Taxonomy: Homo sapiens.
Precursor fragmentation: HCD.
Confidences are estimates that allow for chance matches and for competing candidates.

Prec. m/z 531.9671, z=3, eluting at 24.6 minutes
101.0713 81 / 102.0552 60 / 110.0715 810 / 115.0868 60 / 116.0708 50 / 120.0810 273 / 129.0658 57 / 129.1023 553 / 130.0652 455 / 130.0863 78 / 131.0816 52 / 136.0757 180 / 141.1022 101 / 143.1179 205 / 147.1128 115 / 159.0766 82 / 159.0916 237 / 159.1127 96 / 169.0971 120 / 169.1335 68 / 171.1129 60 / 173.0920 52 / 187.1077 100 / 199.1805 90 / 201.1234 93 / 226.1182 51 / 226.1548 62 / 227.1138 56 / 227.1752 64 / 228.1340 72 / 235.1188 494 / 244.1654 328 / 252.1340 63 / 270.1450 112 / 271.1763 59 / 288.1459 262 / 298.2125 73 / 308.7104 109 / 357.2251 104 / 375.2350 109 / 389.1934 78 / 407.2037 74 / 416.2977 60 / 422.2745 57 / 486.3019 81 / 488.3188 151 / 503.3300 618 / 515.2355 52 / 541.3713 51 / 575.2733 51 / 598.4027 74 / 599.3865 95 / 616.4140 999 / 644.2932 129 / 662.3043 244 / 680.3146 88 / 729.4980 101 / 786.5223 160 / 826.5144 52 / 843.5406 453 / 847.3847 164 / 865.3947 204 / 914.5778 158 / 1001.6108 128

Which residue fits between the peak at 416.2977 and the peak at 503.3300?
The step is 87.0323; serine (S) has residue mass 87.0320 and matches it.

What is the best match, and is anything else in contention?
HPATWSAGGIISRIK (99%)

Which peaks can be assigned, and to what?
616.4140 -> y5, 110.0715 -> imm. H, 503.3300 -> y4, 129.1023 -> y1-H2O, 235.1188 -> b2, 843.5406 -> y8, 288.1459 -> b3-H2O, 662.3043 -> b6-H2O, 159.0916 -> imm. W, 143.1179 -> int. GI-CO, 865.3947 -> b9, 847.3847 -> b9-H2O, 786.5223 -> y7, 914.5778 -> y9, 1001.6108 -> y10, 169.0971 -> int. PA, 147.1128 -> y1, 270.1450 -> int. PAT, 308.7104 -> y5^2, 357.2251 -> int. ISR, 729.4980 -> y6, 141.1022 -> int. PA-CO, 599.3865 -> y5-NH3, 201.1234 -> int. IS, 199.1805 -> int. II-CO, 680.3146 -> b6, 159.0766 -> int. SA, 101.0713 -> int. AG-CO, 486.3019 -> y4-NH3, 389.1934 -> b4-H2O, 130.0863 -> y1-NH3, 407.2037 -> b4, 598.4027 -> y5-H2O, 228.1340 -> int. GGI, 227.1752 -> int. II, 252.1340 -> int. PAT-H2O, 416.2977 -> y3, 171.1129 -> int. GI, 129.0658 -> int. AG, 422.2745 -> y8^2, 131.0816 -> int. SA-CO, 173.0920 -> int. AT, 826.5144 -> y8-NH3, 575.2733 -> b5-H2O

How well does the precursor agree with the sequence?
Calc. m/z 531.9668, error +0.5 ppm.

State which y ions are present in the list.
y1, y3, y4, y5, y6, y7, y8, y9 and y10.

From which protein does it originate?
Tyrosine-protein kinase SYK (SYK, P43405), residues 280 to 294.

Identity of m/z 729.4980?
You are looking at y6 at m/z 729.4980, which corresponds to the last 6 residues (IISRIK), charge 1+.